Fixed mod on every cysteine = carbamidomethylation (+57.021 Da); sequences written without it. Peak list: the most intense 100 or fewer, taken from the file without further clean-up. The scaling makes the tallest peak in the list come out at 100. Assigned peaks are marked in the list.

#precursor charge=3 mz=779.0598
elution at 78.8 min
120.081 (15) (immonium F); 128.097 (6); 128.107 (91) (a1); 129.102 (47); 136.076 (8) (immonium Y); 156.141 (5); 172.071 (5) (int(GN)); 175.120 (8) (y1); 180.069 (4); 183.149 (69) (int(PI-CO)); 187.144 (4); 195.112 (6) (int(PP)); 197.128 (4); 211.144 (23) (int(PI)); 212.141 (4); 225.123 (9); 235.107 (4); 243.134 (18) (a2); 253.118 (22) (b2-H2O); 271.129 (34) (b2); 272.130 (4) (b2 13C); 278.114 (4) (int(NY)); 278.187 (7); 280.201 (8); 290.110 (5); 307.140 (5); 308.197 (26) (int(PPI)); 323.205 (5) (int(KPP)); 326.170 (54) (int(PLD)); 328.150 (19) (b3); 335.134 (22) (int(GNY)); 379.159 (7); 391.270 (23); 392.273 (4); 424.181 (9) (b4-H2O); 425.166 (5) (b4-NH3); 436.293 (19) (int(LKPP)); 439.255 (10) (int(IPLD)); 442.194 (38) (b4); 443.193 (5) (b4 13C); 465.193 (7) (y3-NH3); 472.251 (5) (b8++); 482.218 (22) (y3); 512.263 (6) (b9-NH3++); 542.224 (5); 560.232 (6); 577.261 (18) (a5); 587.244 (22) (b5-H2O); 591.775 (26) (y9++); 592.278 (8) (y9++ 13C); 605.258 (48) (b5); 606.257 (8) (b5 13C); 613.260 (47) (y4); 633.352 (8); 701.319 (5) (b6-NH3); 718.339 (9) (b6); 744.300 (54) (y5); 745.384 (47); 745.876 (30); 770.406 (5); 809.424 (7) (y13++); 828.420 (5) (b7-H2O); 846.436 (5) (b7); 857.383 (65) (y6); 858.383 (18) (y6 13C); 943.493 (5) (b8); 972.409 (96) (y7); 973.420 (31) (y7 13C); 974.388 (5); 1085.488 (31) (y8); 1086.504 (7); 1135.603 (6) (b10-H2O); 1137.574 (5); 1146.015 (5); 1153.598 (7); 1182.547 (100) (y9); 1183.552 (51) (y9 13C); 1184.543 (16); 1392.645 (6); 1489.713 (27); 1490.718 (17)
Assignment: (+42.01)-LDGNYLKPPIPLDLMMCFR [strong, 85%]
Modifications: acetylation on the N-terminus; Chemical formula: C106H167N25O28S3; Precursor error: +0.1 ppm; Explained intensity: 78%; Backbone bonds with an ion: 15 of 18; From protein: Prolargin (PRELP, P51888); Protein positions: 357-375; Order not shown by the fragments: L1-D2, P9-I10, C17-F18

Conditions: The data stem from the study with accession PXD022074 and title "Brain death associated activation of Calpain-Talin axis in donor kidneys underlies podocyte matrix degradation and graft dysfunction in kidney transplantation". organism=Homo sapiens. Enzyme used for proteolysis: trypsin. The instrument in this experiment was Q Exactive HF.